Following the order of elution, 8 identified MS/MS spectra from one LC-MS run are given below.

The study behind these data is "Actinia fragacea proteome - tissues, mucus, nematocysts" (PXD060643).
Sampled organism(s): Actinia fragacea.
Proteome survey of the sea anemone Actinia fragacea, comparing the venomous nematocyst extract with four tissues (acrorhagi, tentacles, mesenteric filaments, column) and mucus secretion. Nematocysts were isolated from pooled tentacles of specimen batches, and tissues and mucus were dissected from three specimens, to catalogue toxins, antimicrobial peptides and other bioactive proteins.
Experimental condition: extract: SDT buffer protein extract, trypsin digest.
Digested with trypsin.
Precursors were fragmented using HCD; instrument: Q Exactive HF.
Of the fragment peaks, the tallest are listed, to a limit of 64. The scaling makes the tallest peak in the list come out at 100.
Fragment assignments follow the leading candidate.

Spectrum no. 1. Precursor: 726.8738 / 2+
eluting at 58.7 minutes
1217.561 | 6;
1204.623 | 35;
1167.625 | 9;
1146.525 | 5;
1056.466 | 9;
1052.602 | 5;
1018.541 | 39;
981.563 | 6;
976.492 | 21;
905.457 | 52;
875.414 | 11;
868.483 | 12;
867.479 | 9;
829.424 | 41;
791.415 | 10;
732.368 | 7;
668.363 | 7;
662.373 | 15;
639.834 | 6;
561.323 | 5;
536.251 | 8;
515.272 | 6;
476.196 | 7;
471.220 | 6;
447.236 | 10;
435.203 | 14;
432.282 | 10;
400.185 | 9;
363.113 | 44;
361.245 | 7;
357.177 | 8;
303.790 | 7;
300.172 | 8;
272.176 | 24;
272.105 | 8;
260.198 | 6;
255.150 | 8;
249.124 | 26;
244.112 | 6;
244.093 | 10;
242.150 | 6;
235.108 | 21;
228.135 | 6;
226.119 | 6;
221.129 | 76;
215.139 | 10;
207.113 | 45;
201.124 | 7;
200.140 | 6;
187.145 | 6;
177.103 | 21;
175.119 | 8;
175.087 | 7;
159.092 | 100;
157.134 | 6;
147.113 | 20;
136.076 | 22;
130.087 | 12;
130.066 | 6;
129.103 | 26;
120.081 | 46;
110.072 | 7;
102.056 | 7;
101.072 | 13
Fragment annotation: 147.113 = y1; 260.198 = y2; 361.245 = y3; 432.282 = y4; 561.323 = y5; 662.373 = y6; 791.415 = y7; 905.457 = y8; 1018.541 = y9; 1204.623 = y10; 249.124 = b2; 435.203 = b3; 129.103 = y1-H2O; 130.087 = y1-NH3; 221.129 = a2; 187.145 = internal TL-CO; 200.140 = internal LN-CO; 215.139 = internal TL; 228.135 = internal LN; 244.093 = internal NE; 272.176 = internal WL-CO; 300.172 = internal WL; 357.177 = internal LNE; 447.236 = internal FWL; 102.056 = imm(E); 120.081 = imm(F); 159.092 = imm(W)
Ranked matches:
- TFWLNETEATLK | near certain
Mass error: +2.3 ppm | Neutral mass: 1451.733 Da

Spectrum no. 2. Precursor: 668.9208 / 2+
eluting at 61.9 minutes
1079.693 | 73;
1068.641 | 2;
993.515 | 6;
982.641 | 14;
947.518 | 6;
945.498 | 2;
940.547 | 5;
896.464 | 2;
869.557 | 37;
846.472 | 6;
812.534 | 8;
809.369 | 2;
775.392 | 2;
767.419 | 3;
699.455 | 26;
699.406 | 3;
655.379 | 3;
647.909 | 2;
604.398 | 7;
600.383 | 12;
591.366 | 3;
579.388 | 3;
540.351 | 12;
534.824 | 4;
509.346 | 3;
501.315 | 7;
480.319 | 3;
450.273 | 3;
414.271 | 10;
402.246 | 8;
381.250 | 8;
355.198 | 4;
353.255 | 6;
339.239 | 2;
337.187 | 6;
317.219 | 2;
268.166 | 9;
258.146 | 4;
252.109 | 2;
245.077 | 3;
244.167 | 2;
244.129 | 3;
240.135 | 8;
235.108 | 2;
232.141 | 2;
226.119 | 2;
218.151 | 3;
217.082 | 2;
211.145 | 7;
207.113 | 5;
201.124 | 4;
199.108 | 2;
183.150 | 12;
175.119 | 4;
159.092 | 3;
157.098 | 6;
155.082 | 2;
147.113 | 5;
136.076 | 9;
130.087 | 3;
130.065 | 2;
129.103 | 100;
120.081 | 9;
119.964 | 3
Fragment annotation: 175.119 = y1; 232.141 = y2; 402.246 = y4; 501.315 = y5; 600.383 = y6; 699.455 = y7; 812.534 = y8; 869.557 = y9; 982.641 = y10; 1079.693 = y11; 540.351 = y11²⁺; 604.398 = y12²⁺; 258.146 = b2; 355.198 = b3; 240.135 = b2-H2O; 337.187 = b3-H2O; 450.273 = b4-H2O; 183.150 = internal PL-CO; 211.145 = internal PL; 268.166 = internal PLG; 339.239 = internal KPL; 381.250 = internal PLGI; 480.319 = internal PLGIV; 579.388 = internal PLGIVV
Ranked matches:
- [+42.0106]-SKPLGIVVVGLGR | near certain
Mass error: +2.4 ppm | Neutral mass: 1335.827 Da
Probable co-eluting peptide: GVSFTFGPDIVAK/2 at m/z 669.36, with 147.113 = y1; 157.098 = b2; 218.151 = y2; 244.129 = b3; 317.219 = y3; 699.406 = y7; 846.472 = y8; 947.518 = y9

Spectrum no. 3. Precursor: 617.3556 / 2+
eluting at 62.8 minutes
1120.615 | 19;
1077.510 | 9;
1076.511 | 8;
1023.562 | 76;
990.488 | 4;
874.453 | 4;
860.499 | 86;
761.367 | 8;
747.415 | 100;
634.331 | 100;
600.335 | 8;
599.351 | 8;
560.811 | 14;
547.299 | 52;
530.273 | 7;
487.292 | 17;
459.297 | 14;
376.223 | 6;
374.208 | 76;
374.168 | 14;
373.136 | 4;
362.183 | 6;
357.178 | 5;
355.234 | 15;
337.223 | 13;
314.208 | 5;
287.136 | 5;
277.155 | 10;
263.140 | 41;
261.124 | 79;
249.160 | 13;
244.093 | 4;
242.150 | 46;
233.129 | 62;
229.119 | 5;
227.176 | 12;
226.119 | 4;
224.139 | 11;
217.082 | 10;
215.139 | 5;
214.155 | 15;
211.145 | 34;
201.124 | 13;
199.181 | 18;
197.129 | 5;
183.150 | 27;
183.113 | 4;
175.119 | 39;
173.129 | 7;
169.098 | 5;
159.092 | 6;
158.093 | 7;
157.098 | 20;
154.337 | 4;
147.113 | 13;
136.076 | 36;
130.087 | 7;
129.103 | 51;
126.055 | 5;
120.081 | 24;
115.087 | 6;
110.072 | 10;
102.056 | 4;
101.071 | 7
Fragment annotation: 175.119 = y1; 547.299 = y5; 634.331 = y6; 747.415 = y7; 860.499 = y8; 1023.562 = y9; 1120.615 = y10; 560.811 = y10²⁺; 211.145 = b2; 374.208 = b3; 487.292 = b4; 158.093 = y1-NH3; 362.183 = y3-NH3; 530.273 = y5-NH3; 183.150 = a2; 459.297 = a4; 169.098 = internal PA; 173.129 = internal IS-CO; 183.113 = internal IS-H2O; 199.181 = internal LI-CO; 201.124 = internal IS; 227.176 = internal LI; 233.129 = internal PY-CO; 249.160 = internal YL-CO; 261.124 = internal PY; 277.155 = internal YL; 314.208 = internal LIS; 120.081 = imm(F); 136.076 = imm(Y)
Ranked matches:
- IPYLISPAFGR | near certain
Mass error: +4.0 ppm | Neutral mass: 1232.697 Da

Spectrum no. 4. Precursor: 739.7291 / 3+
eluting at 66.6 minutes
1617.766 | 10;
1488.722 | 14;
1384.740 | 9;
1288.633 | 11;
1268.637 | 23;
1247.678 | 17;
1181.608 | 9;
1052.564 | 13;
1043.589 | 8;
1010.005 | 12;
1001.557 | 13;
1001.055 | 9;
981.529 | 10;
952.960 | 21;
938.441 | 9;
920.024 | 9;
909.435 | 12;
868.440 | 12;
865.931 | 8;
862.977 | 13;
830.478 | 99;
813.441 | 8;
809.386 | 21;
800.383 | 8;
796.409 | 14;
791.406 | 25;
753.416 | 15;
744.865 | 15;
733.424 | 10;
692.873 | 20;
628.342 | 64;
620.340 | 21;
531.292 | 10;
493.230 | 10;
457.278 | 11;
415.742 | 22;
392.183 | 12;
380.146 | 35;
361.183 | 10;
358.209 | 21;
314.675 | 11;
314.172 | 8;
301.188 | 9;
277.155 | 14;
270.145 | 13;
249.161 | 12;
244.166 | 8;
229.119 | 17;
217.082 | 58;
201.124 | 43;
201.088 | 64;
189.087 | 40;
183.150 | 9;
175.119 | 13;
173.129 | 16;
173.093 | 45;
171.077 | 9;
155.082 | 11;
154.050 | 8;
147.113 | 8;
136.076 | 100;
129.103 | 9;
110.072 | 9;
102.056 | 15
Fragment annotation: 147.113 = y1; 244.166 = y2; 301.188 = y3; 358.209 = y4; 457.278 = y5; 620.340 = y6; 733.424 = y7; 830.478 = y8; 415.742 = y8²⁺; 1043.589 = y10; 1247.678 = y12; 1384.740 = y13; 692.873 = y13²⁺; 813.441 = y15²⁺; 862.977 = y16²⁺; 1001.055 = y18²⁺; 217.082 = b2; 380.146 = b3; 493.230 = b4; 1288.633 = b11; 129.103 = y1-H2O; 189.087 = a2; 155.082 = internal GP; 249.161 = internal YL-CO; 277.155 = internal YL; 102.056 = imm(E); 110.072 = imm(H); 136.076 = imm(Y); 1001.557 = y18²⁺ isotope
Ranked matches:
- SEYLVLQHGFNVPLYVGGPK | near certain
Mass error: +1.1 ppm | Neutral mass: 2216.165 Da
Probable co-eluting peptide: DLYANTVLSGGSTM[+15.9949]YPGIADR/3 at m/z 739.69, with 175.119 = y1; 229.119 = b2; 361.183 = y3; 392.183 = b3; 531.292 = y5; 628.342 = y6; 791.406 = y7; 938.441 = y8

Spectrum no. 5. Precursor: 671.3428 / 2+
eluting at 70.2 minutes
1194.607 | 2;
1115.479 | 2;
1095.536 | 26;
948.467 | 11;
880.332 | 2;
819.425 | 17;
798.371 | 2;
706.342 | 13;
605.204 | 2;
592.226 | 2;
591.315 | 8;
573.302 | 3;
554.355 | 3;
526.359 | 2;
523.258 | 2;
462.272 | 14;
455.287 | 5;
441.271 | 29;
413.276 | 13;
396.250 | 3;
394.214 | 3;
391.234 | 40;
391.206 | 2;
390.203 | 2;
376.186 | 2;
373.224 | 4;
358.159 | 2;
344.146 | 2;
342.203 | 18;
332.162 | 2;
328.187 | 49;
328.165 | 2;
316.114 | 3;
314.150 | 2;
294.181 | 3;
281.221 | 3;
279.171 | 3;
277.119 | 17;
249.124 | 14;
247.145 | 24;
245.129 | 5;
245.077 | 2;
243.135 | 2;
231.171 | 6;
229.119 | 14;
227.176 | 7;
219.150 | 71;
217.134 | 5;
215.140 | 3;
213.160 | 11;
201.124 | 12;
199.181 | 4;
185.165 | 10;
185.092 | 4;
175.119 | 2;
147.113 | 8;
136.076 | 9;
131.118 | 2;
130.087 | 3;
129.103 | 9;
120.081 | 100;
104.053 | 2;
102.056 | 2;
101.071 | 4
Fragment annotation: 147.113 = y1; 294.181 = y2; 391.234 = y3; 462.272 = y4; 591.315 = y5; 706.342 = y6; 819.425 = y7; 948.467 = y8; 1095.536 = y9; 1194.607 = y10; 247.145 = b2; 394.214 = b3; 523.258 = b4; 129.103 = y1-H2O; 130.087 = y1-NH3; 373.224 = y3-H2O; 573.302 = y5-H2O; 219.150 = a2; 201.124 = internal ID-CO; 215.140 = internal EI-CO; 217.134 = internal PF-CO; 229.119 = internal ID; 243.135 = internal EI; 245.077 = internal DE; 245.129 = internal PF; 249.124 = internal FE-CO; 277.119 = internal FE; 316.114 = internal DEA; 358.159 = internal EID; 376.186 = internal VFE; 390.203 = internal FEI; 102.056 = imm(E); 120.081 = imm(F)
Ranked matches:
- FVFEIDEAPFK | near certain
Mass error: +4.3 ppm | Neutral mass: 1340.671 Da

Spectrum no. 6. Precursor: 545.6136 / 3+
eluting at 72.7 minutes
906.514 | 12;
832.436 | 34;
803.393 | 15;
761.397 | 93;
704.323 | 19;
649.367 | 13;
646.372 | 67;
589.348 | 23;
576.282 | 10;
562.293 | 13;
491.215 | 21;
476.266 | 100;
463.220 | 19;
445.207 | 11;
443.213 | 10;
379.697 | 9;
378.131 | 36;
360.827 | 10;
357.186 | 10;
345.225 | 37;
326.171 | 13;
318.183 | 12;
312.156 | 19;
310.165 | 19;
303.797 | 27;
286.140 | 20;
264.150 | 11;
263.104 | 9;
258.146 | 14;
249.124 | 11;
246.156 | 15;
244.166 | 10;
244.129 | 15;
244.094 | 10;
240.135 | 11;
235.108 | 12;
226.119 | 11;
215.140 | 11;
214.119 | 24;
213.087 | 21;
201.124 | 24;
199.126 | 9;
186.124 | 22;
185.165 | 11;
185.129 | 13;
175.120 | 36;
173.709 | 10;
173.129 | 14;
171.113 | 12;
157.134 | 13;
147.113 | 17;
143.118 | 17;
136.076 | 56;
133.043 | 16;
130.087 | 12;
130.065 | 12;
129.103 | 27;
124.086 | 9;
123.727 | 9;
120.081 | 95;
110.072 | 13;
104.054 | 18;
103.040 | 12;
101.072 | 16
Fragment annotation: 175.120 = y1; 246.156 = y2; 345.225 = y3; 476.266 = y4; 589.348 = y5; 646.372 = y6; 761.397 = y7; 832.436 = y8; 263.104 = b2; 378.131 = b3; 491.215 = b4; 704.323 = b6; 803.393 = b7; 235.108 = a2; 463.220 = a4; 143.118 = internal VA-CO; 171.113 = internal VA; 186.124 = internal VN-CO; 214.119 = internal VN; 244.094 = internal ADG; 286.140 = internal VAD; 443.213 = internal DDIV; 104.054 = imm(M); 120.081 = imm(F)
Ranked matches:
- FDDIVNVADGIMVAR | near certain
Mass error: +3.4 ppm | Neutral mass: 1633.819 Da

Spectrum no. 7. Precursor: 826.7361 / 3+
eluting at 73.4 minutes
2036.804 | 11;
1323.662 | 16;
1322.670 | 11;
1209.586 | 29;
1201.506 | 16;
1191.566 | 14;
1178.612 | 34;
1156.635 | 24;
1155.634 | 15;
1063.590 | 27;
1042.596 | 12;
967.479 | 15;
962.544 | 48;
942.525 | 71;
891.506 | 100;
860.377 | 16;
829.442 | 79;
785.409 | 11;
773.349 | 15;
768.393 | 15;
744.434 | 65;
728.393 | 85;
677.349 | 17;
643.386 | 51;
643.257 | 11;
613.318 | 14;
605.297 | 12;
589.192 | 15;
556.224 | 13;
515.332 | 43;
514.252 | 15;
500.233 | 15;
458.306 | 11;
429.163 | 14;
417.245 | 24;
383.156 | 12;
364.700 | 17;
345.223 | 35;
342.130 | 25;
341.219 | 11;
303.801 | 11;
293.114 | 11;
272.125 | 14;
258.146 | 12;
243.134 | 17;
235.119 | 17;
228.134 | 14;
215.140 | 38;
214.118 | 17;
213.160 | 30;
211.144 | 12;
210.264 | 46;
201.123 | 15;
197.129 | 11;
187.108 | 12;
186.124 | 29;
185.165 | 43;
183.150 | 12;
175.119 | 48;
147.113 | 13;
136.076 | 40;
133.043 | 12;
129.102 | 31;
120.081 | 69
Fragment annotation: 175.119 = y1; 345.223 = y3; 458.306 = y4; 515.332 = y5; 643.386 = y6; 744.434 = y7; 891.506 = y8; 962.544 = y9; 1063.590 = y10; 1178.612 = y11; 213.160 = b2; 514.252 = b5; 613.318 = b6; 773.349 = b7; 860.377 = b8; 1201.506 = b11; 185.165 = a2; 228.134 = internal GLG; 272.125 = internal DGV; 341.219 = internal GLGL; 342.130 = internal PED; 429.163 = internal SPED; 556.224 = internal PEDVD; 120.081 = imm(F); 133.043 = imm(C(cam))
Ranked matches:
- LVEDGVC[+57.0215]SPEDVDTAFTQGLGLR | near certain
Mass error: +4.9 ppm | Neutral mass: 2477.186 Da

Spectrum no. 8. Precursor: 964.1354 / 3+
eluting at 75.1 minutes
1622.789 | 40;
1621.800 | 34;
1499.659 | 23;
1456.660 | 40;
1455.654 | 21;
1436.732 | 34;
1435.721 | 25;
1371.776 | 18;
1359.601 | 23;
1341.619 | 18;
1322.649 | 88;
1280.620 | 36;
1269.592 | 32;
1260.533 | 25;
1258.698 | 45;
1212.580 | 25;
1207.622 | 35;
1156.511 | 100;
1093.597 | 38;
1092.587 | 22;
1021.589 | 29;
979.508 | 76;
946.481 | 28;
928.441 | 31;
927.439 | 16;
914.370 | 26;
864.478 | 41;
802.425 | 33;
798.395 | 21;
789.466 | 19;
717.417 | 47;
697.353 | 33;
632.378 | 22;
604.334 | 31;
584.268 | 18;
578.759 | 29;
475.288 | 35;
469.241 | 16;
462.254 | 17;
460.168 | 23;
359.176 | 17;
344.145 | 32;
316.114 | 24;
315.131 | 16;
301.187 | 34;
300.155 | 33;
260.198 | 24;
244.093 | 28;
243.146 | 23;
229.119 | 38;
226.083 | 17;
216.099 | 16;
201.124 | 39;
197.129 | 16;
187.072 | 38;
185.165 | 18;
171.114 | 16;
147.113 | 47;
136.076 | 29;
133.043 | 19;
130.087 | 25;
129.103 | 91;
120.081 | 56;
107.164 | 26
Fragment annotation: 147.113 = y1; 260.198 = y2; 475.288 = y4; 604.334 = y5; 717.417 = y6; 864.478 = y7; 979.508 = y8; 1092.587 = y9; 1207.622 = y10; 1322.649 = y11; 1435.721 = y12; 1621.800 = y14; 243.146 = b2; 469.241 = b4; 584.268 = b5; 697.353 = b6; 798.395 = b7; 927.439 = b8; 1156.511 = b10; 578.759 = b10²⁺; 1269.592 = b11; 1455.654 = b13; 129.103 = y1-H2O; 130.087 = y1-NH3; 171.114 = internal IG; 187.072 = internal GE; 201.124 = internal DL-CO; 216.099 = internal NT; 226.083 = internal EN-H2O; 229.119 = internal DL; 244.093 = internal EN; 300.155 = internal IGE; 344.145 = internal IDD; 460.168 = internal TEND; 120.081 = imm(F); 1436.732 = y12 isotope
Ranked matches:
- KNPEDLTENDIGEIDDLDFLENTLK | near certain
Mass error: +2.6 ppm | Neutral mass: 2889.384 Da